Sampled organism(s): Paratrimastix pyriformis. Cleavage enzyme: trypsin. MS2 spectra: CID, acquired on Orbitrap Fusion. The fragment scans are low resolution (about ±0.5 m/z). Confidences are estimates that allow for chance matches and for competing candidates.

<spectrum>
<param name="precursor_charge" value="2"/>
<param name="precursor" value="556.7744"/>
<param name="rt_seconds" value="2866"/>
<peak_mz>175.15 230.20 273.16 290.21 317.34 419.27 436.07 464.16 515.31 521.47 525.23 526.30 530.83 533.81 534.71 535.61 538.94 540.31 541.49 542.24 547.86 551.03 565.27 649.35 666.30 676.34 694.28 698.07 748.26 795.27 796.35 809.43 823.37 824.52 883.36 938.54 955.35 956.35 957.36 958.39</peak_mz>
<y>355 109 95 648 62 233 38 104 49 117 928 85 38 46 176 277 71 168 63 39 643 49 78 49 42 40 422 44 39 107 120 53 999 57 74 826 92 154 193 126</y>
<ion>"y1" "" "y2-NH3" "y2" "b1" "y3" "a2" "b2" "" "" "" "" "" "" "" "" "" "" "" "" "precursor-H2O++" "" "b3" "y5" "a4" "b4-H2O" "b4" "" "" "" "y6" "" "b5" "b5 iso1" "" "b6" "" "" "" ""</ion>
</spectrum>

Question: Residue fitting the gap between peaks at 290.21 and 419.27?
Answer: The match is glutamate (E): gap 129.06, residue mass 129.04.

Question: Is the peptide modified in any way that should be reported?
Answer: Yes, as follows: a TMT 6/10/11-plex tag on the N-terminus.

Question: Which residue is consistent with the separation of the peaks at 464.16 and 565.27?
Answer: Taking the difference yields 101.11, in agreement with threonine (T), residue mass 101.05.

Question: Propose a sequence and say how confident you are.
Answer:
* [TMT6plex]-SFTEEDR	very strong, 99%

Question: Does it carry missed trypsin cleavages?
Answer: No.

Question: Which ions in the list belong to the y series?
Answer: y1, y2, y3, y5 and y6.